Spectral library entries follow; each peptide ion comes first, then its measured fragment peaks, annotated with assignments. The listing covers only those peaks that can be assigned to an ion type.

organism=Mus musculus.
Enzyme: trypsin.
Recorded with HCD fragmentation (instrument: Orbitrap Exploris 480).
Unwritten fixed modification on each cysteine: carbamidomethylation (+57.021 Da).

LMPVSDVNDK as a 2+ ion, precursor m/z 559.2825
129.102	88	y1-H2O+
130.086	24	y1-NH3+
147.113	46	y1+
217.137	65	a2+
244.132	7	y2-H2O+
245.133	10	b2+
262.142	15	y2+
302.136	7	internal VSD
376.182	22	y3+
399.187	15	internal PVSD
437.219	48	y8++
475.252	22	y4+
498.255	7	internal PVSDV
590.280	10	y5+
677.309	100	y6+
776.377	40	y7+
873.431	62	y8+
Estimated confidence: 99%

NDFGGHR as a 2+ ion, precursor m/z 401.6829
110.071	100	imm H
112.087	11	imm R-NH3
120.081	30	imm F
158.093	9	y1-NH3+
175.119	72	y1+
202.082	8	a2+
230.077	9	b2+
369.202	10	y3+
426.221	42	y4+
573.287	25	y5+
Estimated confidence: 90%